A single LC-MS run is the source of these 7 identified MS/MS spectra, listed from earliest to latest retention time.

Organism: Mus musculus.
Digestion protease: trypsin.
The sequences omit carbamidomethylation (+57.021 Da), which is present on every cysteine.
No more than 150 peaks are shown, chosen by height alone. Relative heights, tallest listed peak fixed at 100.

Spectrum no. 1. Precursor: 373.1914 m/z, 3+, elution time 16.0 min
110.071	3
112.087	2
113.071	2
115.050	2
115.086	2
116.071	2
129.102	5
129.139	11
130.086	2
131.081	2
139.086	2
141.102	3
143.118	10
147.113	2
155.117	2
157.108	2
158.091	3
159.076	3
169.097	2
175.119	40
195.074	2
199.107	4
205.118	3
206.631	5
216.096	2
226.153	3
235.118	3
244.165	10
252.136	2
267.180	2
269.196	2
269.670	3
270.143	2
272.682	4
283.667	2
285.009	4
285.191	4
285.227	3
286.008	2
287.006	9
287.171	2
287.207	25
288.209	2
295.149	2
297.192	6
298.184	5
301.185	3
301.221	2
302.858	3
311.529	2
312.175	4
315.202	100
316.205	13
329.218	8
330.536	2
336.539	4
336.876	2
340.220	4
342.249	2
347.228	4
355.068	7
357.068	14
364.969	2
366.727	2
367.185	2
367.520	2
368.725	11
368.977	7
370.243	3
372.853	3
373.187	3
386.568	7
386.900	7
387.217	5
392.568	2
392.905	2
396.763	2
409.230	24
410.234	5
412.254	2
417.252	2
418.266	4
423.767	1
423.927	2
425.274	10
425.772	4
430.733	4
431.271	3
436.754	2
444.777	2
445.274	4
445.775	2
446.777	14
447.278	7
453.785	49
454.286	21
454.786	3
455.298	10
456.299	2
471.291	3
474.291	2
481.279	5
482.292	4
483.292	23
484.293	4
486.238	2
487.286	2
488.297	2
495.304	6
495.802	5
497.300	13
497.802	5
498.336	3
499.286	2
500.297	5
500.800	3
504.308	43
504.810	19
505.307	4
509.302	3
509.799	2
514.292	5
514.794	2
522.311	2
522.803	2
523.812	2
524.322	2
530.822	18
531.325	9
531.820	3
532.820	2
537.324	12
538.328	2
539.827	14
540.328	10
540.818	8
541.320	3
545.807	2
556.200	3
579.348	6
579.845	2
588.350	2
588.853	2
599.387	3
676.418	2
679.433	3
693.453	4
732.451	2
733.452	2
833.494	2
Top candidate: QESGGDLQRK (0.90)
Error: +0.0 ppm
From protein: Integrin alpha-3 (Itga3, Q62470)
Fragment annotation: imm. R-NH3 (112.087), y1-H2O (129.102), y1-NH3 (130.086), y1 (147.113), y4²⁺ (272.682), parent-H2O³⁺ (367.185), parent-H2O³⁺ M+1 (367.520), y7²⁺ (387.217), y8²⁺ (430.733), y3 (431.271), b6-H2O (556.200)

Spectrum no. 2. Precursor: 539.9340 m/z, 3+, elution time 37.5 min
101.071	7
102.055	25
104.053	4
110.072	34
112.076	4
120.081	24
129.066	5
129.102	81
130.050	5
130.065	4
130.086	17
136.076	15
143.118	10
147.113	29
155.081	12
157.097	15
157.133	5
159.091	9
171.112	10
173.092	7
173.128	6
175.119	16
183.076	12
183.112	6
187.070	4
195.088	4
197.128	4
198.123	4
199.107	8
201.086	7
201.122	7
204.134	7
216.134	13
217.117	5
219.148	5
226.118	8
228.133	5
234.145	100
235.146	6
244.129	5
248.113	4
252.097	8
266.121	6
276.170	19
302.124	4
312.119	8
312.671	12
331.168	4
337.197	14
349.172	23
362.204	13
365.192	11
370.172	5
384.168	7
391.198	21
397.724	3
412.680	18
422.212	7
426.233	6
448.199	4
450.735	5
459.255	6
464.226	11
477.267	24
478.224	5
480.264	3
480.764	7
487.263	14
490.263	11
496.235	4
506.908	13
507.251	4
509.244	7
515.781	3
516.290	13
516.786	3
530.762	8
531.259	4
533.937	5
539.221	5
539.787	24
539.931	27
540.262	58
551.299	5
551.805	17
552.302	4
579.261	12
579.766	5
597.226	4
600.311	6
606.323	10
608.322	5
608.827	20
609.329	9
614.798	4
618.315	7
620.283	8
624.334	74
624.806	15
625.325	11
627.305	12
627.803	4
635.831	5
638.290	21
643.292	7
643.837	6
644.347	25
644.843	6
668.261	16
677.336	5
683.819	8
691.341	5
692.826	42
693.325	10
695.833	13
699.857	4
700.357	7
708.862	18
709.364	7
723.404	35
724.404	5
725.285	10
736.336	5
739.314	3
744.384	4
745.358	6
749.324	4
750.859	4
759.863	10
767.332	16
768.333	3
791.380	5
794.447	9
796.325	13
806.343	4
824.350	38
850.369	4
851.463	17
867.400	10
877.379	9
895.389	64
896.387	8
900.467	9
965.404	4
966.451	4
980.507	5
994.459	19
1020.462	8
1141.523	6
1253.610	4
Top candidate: VGAHGSEEGAVFKDSK (0.99)
Error: +0.4 ppm
From protein: Cytoskeleton-associated protein 4 (Ckap4, Q8BMK4)
Fragment annotation: internal GA-CO (101.071), imm. E (102.055), imm. H (110.072), imm. F (120.081), internal GA (129.066), a2 (129.102), y1-NH3 (130.086), internal AV-CO (143.118), y1 (147.113), b2 (157.097), internal AV (171.112), internal EG (187.070), internal HG (195.088), y2-H2O (216.134), y2-NH3 (217.117), b3 (228.133), y2 (234.145), y2 M+1 (235.146), internal KD (244.129), internal FK (276.170), y5²⁺ (312.671), a4 (337.197), y3 (349.172), y6²⁺ (362.204), b4 (365.192), b8²⁺ (384.168), internal FKD (391.198), y7²⁺ (397.724), b9²⁺ (412.680), b5 (422.212), y8²⁺ (426.233), b10²⁺ (448.199), y4-H2O (459.255), y13³⁺ (464.226), y4 (477.267), internal VFKD (490.263), y15³⁺ (506.908), b6 (509.244), parent-H2O³⁺ (533.937), parent³⁺ (539.931), y5-H2O (606.323), b7-H2O (620.283), y5 (624.334), y12²⁺ (627.305), y12²⁺ M+1 (627.803), b7 (638.290), b14-H2O²⁺ (683.819), b14²⁺ (692.826), b14²⁺ M+1 (693.325), y13²⁺ (695.833), y6 (723.404), y6 M+1 (724.404), b15²⁺ (736.336), b8-H2O (749.324), y15-H2O²⁺ (750.859), y15²⁺ (759.863), b8 (767.332), b8 M+1 (768.333), y7 (794.447), b9-H2O (806.343), b9 (824.350), y8 (851.463), a10 (867.400), b10-H2O (877.379), b10 (895.389), b10 M+1 (896.387), y9 (980.507), b11 (994.459), b12 (1141.523), y12 (1253.610)

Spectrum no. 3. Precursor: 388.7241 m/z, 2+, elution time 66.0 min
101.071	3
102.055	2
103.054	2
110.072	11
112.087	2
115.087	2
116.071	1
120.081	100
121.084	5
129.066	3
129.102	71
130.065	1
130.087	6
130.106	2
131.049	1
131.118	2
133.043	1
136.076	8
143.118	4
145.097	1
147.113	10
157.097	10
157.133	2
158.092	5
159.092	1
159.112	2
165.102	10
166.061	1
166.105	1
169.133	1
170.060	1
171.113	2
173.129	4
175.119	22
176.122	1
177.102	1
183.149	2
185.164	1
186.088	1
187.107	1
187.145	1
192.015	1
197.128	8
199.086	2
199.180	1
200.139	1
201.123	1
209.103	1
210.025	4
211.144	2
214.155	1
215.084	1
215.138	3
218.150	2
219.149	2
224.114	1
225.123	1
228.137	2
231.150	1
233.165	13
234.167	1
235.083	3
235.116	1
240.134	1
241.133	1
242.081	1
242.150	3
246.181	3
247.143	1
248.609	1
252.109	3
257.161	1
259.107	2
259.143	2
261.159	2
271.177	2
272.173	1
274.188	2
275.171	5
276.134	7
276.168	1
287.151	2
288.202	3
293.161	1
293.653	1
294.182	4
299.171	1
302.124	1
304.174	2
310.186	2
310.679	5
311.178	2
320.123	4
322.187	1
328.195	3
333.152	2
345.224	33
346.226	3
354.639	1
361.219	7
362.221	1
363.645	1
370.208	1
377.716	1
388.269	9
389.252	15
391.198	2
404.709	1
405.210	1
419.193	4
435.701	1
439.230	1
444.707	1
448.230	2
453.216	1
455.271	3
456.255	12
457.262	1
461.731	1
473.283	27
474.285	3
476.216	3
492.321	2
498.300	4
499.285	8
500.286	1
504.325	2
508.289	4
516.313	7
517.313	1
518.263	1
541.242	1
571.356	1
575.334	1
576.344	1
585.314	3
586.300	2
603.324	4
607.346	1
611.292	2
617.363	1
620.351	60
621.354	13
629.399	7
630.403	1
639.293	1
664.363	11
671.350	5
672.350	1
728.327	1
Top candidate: GVFQGLR (0.95)
Error: -0.5 ppm
From protein: Platelet glycoprotein V (Gp5, O08742)
Fragment annotation: imm. Q (101.071), imm. R-NH3 (112.087), imm. F (120.081), imm. F M+1 (121.084), a2 (129.102), a2 M+1 (130.106), internal GL-CO (143.118), b2 (157.097), y1-NH3 (158.092), internal GL (171.113), y1 (175.119), y1 M+1 (176.122), internal QG (186.088), internal VF-CO (219.149), internal VF (247.143), y2-NH3 (271.177), internal FQ (276.134), a3 (276.168), y2 (288.202), internal QGL (299.171), y5²⁺ (310.679), y5²⁺ M+1 (311.178), y3-NH3 (328.195), internal FQG (333.152), y3 (345.224), y3 M+1 (346.226), y4-H2O (455.271), y4-NH3 (456.255), y4-NH3 M+1 (457.262), y4 (473.283), y4 M+1 (474.285), y5-NH3 (603.324), y5 (620.351), y5 M+1 (621.354)

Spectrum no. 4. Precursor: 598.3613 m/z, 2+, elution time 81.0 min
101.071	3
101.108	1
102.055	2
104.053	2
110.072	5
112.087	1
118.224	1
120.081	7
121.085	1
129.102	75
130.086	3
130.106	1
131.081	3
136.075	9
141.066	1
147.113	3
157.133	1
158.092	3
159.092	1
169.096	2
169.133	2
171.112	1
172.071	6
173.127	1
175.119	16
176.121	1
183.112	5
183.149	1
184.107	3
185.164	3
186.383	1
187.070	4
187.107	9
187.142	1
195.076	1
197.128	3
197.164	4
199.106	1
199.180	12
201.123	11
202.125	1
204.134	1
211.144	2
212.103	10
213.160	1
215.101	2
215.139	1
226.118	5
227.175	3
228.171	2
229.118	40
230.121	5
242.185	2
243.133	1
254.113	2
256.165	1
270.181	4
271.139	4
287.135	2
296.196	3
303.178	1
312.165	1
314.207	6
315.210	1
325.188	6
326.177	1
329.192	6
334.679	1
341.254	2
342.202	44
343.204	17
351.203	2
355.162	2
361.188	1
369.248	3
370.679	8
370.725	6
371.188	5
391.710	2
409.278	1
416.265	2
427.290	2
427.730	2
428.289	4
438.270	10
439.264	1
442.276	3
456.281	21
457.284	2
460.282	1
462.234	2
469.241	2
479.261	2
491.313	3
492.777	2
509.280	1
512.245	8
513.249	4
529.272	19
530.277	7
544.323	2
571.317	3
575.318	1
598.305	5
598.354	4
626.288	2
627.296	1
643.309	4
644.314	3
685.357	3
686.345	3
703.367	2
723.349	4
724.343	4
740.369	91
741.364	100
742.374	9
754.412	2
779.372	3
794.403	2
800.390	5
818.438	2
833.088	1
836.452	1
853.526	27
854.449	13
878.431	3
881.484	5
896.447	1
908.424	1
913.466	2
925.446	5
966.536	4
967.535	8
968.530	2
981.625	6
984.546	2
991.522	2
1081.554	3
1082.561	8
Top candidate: DVKLPVQLQR (0.90)
Error: -0.3 ppm
From protein: Stomatin (Stom, P54116)
Fragment annotation: imm. Q (101.071), imm. K (101.108), imm. R-NH3 (112.087), y1-NH3 (158.092), y1 (175.119), y1 M+1 (176.121), a2 (187.107), b2 (215.101), y2 (303.178), b3-H2O (325.188), b3-NH3 (326.177), y6²⁺ (370.725), y3 (416.265), a4 (428.289), b4-H2O (438.270), b4-NH3 (439.264), b4 (456.281), b4 M+1 (457.284), y8²⁺ (491.313), y4 (544.323), y7 (853.526), y8 (981.625)
Likely also present: NGVMDTVQFGK/2 at m/z 598.29, with y1 (147.113), b2 (172.071), y2 (204.134), b3 (271.139), y3 (351.203), y4 (479.261), y7 (794.403), y8 (925.446)

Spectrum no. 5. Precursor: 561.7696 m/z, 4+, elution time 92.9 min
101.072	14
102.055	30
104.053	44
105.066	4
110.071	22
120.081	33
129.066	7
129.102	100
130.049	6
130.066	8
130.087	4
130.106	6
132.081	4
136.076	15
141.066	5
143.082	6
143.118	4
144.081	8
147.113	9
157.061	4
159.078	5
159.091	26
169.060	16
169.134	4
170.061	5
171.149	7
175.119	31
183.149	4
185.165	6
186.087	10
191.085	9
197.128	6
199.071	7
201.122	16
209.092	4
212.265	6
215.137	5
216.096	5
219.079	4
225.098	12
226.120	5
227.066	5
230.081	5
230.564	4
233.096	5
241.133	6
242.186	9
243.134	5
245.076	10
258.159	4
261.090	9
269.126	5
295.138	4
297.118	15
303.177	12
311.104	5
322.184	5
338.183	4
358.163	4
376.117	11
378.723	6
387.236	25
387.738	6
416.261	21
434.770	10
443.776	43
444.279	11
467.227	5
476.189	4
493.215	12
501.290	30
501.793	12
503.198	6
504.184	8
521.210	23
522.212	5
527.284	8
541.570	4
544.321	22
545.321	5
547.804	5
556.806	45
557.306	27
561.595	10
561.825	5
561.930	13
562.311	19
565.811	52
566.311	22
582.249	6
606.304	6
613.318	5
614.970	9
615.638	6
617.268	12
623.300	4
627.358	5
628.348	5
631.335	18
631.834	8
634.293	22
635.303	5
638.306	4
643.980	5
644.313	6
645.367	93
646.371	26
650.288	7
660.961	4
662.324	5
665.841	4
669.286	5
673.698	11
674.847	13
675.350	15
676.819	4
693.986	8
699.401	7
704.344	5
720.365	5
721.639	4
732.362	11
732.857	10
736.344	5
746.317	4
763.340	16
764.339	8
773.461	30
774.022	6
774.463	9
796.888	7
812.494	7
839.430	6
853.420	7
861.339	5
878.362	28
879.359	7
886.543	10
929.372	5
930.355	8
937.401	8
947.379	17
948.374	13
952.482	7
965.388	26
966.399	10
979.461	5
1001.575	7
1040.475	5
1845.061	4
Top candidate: EGQSHLEDSMEDLKTQLQR (0.99)
Error: +0.2 ppm
From protein: Transmembrane and coiled-coil domains protein 2 (Tmcc2, Q80W04)
Fragment annotation: imm. Q (101.072), a1 (102.055), imm. M (104.053), imm. H (110.071), a2 (159.078), b2-H2O (169.060), y1 (175.119), internal GQ (186.087), internal SM-CO (191.085), internal LE-CO (215.137), internal QS (216.096), internal SM (219.079), internal SH (225.098), internal ED-H2O (227.066), internal ME-CO (233.096), internal LK (242.186), internal LE (243.134), internal ED (245.076), internal ME (261.090), b3-H2O (297.118), y2 (303.177), internal SHL (338.183), internal LED (358.163), internal MED (376.117), y6-NH3²⁺ (378.723), y6²⁺ (387.236), y6²⁺ M+1 (387.738), y3 (416.261), y7-H2O²⁺ (434.770), y7²⁺ (443.776), y7²⁺ M+1 (444.279), internal SHLE (467.227), y8²⁺ (501.290), y8²⁺ M+1 (501.793), b5-H2O (521.210), b5-H2O M+1 (522.212), y4 (544.321), y4 M+1 (545.321), y9-H2O²⁺ (556.806), y9-H2O²⁺ M+1 (557.306), y9²⁺ (565.811), y9²⁺ M+1 (566.311), y15³⁺ (614.970), y5-H2O (627.358), y5-NH3 (628.348), y10²⁺ (631.335), y10²⁺ M+1 (631.834), b6-H2O (634.293), b6-H2O M+1 (635.303), y16³⁺ (643.980), y16³⁺ M+1 (644.313), y5 (645.367), y5 M+1 (646.371), y11-H2O²⁺ (665.841), y11²⁺ (674.847), y11²⁺ M+1 (675.350), y12²⁺ (732.362), y12²⁺ M+1 (732.857), b7-H2O (763.340), b7-H2O M+1 (764.339), y6 (773.461), y6 M+1 (774.463), y13²⁺ (796.888), y14²⁺ (853.420), b8-H2O (878.362), b8-H2O M+1 (879.359), y7 (886.543), b9-H2O (965.388), b9-H2O M+1 (966.399), y8 (1001.575)

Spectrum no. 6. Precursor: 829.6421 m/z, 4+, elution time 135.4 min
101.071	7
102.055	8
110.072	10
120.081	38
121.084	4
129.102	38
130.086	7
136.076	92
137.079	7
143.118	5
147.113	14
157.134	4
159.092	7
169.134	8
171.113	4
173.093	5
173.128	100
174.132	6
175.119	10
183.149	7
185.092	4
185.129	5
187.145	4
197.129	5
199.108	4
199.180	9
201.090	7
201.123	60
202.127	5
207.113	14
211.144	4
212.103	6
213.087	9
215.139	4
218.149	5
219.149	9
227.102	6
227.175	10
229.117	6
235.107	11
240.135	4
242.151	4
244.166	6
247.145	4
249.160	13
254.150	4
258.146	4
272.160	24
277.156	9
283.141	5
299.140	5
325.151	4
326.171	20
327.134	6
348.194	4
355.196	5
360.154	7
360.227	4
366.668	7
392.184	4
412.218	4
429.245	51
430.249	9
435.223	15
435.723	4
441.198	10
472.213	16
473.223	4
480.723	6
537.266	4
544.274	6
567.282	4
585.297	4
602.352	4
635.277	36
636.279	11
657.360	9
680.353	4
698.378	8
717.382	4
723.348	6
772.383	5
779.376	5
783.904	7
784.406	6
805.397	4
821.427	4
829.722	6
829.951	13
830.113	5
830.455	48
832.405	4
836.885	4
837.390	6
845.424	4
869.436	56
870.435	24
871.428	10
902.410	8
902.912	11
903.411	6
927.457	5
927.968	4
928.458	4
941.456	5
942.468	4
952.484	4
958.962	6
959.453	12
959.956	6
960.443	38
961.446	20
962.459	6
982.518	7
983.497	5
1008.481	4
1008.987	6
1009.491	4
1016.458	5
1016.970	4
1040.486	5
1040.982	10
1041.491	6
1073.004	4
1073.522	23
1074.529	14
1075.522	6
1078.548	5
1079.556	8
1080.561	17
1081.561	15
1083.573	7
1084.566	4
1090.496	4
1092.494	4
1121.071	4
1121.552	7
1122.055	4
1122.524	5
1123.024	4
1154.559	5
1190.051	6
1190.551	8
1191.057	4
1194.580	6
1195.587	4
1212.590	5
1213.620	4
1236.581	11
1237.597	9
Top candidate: RAEDYPIDLYYLMDLSYSM(ox)KDDLENVK (0.99)
Error: +0.9 ppm
From protein: Integrin beta-1 (Itgb1, P09055)
Fragment annotation: imm. E (102.055), y1-H2O (129.102), y1-NH3 (130.086), imm. Y (136.076), imm. Y M+1 (137.079), y1 (147.113), internal PID (326.171), y3 (360.227), b6²⁺ (366.668), internal DLY (392.184), b4 (472.213), b8²⁺ (480.723), b9²⁺ (537.266), y5 (602.352), b5 (635.277), b5 M+1 (636.279), y6 (717.382), y13²⁺ (779.376), y7 (832.405), y14²⁺ (836.885), y14²⁺ M+1 (837.390), b7 (845.424), y15²⁺ (902.410), y15²⁺ M+1 (902.912), y15²⁺ M+2 (903.411), b15-H2O²⁺ (927.457), y16²⁺ (958.962), b8 (960.443), b8 M+1 (961.446), y17-CH4SO²⁺ (1008.481), y17-CH4SO²⁺ M+1 (1008.987), y17-CH4SO²⁺ M+2 (1009.491), y17²⁺ (1040.486), y17²⁺ M+1 (1040.982), y17²⁺ M+2 (1041.491), b9 (1073.522), b9 M+1 (1074.529), y9-NH3 (1090.496), y10 (1194.580), y10 M+1 (1195.587), b10 (1236.581)

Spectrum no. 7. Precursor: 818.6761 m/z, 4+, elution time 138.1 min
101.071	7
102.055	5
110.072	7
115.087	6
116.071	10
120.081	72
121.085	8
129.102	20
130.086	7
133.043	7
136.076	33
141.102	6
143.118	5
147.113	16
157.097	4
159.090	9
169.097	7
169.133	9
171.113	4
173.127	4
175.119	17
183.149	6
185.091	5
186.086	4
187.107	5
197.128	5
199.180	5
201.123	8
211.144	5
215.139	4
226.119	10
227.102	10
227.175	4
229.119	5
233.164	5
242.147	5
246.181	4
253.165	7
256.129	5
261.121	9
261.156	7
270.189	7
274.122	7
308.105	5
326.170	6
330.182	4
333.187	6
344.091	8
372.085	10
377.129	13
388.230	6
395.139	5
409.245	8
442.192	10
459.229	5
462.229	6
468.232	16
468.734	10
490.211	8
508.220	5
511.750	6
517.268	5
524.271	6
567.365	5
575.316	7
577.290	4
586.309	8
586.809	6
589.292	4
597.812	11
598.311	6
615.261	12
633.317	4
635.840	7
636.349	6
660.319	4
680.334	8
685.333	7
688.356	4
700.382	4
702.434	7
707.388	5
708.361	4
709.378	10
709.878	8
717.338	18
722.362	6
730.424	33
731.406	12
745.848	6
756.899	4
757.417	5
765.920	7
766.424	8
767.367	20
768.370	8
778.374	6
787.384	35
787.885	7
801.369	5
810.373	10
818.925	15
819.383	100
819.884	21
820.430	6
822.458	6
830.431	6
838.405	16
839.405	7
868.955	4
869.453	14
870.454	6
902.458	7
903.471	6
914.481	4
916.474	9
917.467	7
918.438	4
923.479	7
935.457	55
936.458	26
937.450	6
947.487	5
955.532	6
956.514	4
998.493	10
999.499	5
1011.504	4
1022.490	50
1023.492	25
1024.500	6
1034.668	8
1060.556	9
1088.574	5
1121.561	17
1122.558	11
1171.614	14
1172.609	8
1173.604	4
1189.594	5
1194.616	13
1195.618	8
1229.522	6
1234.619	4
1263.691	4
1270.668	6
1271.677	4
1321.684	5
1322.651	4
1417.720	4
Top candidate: LRPLSYPQTDVFLICFSLVSPASYENVR (0.99)
Error: +0.2 ppm
From protein: Ras-related C3 botulinum toxin substrate 2 (Rac2, Q05144)
Fragment annotation: imm. Q (101.071), imm. E (102.055), imm. F (120.081), imm. F M+1 (121.085), imm. C(cam) (133.043), imm. Y (136.076), internal PA-CO (141.102), internal SP-CO (157.097), internal PA (169.097), internal LS-CO (173.127), y1 (175.119), internal PL-CO (183.149), internal SP (185.091), internal VS (187.107), internal LI-CO (199.180), internal LS (201.123), internal PL (211.144), internal PQ (226.119), internal LI (227.175), b2-NH3 (253.165), internal SPA (256.129), internal YP (261.121), b2 (270.189), internal IC (274.122), internal CF (308.105), internal CFS-H2O (377.129), y3 (388.230), internal CFS (395.139), internal PQTD (442.192), y8-H2O²⁺ (459.229), y8²⁺ (468.232), y8²⁺ M+1 (468.734), internal ICFS (508.220), y9²⁺ (511.750), y4 (517.268), b5 (567.365), b10²⁺ (586.309), b10²⁺ M+1 (586.809), b11²⁺ (635.840), y5 (680.334), b12-H2O²⁺ (700.382), a6 (702.434), b12²⁺ (709.378), b12²⁺ M+1 (709.878), b6 (730.424), b13²⁺ (765.920), b13²⁺ M+1 (766.424), y6 (767.367), y6 M+1 (768.370), b14²⁺ (822.458), y7 (838.405), y7 M+1 (839.405), y8-NH3 (918.438), y8 (935.457), y8 M+1 (936.458), b8 (955.532), y9 (1022.490), y9 M+1 (1023.492), y9 M+2 (1024.500), y10 (1121.561), y10 M+1 (1122.558), b10 (1171.614), b10 M+1 (1172.609), b10 M+2 (1173.604), b11 (1270.668), b11 M+1 (1271.677), y12 (1321.684)